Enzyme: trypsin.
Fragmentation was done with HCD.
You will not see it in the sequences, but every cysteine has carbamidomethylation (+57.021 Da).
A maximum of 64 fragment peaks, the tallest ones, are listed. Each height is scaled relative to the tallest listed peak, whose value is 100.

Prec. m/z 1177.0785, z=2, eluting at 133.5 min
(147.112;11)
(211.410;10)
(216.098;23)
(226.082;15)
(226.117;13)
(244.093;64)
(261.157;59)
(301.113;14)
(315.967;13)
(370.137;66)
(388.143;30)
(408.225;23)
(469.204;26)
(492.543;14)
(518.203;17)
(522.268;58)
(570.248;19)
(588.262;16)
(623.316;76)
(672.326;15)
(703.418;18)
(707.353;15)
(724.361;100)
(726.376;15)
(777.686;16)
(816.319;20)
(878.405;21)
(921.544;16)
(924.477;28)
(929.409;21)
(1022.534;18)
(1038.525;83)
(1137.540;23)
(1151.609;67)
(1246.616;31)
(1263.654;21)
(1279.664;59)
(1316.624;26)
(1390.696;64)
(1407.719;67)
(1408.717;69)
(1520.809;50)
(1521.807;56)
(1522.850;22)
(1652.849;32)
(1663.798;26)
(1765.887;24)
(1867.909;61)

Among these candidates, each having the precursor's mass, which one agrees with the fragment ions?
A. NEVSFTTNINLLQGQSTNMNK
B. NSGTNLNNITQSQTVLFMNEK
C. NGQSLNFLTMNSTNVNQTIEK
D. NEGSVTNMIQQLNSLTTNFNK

D fits best. Matched b and y ion counts: 3 for A, 2 for B, 1 for C and 17 for D.

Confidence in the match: confident
Assigned peaks:
147.112,y1
261.157,y2
408.225,y3
522.268,y4
623.316,y5
724.361,y6
924.477,y8
1038.525,y9
1151.609,y10
1279.664,y11
1407.719,y12
1520.809,y13
1765.887,y15
244.093,b2
301.113,b3
388.143,b4
588.262,b6
1390.696,y12-NH3
226.082,b2-H2O
370.137,b4-H2O
469.204,b5-H2O
570.248,b6-H2O
816.319,b8-NH3
929.409,b9-NH3
216.098,a2
1408.717,y12 isotope
1521.807,y13 isotope